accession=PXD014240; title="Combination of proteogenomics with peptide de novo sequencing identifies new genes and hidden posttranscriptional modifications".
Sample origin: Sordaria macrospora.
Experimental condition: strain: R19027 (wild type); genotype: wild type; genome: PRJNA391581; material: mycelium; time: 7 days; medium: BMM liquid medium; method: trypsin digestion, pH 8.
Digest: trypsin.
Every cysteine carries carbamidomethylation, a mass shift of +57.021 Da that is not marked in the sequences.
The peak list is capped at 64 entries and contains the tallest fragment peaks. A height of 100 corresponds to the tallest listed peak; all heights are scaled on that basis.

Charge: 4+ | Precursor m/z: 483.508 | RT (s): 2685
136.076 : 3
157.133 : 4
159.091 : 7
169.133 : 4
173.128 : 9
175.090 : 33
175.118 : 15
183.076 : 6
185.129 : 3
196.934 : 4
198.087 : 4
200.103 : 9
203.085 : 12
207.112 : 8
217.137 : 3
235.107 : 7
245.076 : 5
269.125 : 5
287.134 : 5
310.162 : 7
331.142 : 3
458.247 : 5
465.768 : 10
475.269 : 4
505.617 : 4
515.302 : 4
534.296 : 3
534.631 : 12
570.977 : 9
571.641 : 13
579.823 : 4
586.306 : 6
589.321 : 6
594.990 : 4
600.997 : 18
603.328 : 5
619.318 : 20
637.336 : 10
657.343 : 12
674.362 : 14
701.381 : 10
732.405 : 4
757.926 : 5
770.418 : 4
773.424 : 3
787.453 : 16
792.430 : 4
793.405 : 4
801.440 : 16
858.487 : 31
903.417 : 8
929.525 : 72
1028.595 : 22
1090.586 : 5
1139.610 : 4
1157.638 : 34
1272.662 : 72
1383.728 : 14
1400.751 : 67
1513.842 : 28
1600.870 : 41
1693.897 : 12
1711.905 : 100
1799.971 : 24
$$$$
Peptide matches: {"MAQSLKDEVAALAQSGRR": "99%"}
Calculated mass: 1930.0054 Da; Share of listed intensity explained: 74%; Cleavages seen: 15 of 17; Protein match: Structural maintenance of chromosomes protein (SMACR_04013, A0A8S8ZMK8); Protein's organism: Sordaria macrospora; Observed mass: 1930.003 Da
Explained peaks: 175.118 -> y1 | 475.269 -> y4 | 603.328 -> y5 | 674.362 -> y6 | 787.453 -> y7 | 858.487 -> y8 | 929.525 -> y9 | 1028.595 -> y10 | 1157.638 -> y11 | 1272.662 -> y12 | 1400.751 -> y13 | 1513.842 -> y14 | 1600.870 -> y15 | 534.296 -> y15+++ | 1799.971 -> y17 | 203.085 -> b2 | 331.142 -> b3 | 903.417 -> b8 | 586.306 -> b17+++ | 458.247 -> y4-NH3 | 657.343 -> y6-NH3 | 770.418 -> y7-NH3 | 1139.610 -> y11-H2O | 1383.728 -> y13-NH3 | 792.430 -> y15-NH3++ | 1711.905 -> y16-NH3 | 175.090 -> a2 | 157.133 -> int(AL-CO) | 185.129 -> int(AL) | 200.103 -> int(AQ) | 245.076 -> int(DE) | 269.125 -> int(AQS-H2O) | 287.134 -> int(AQS)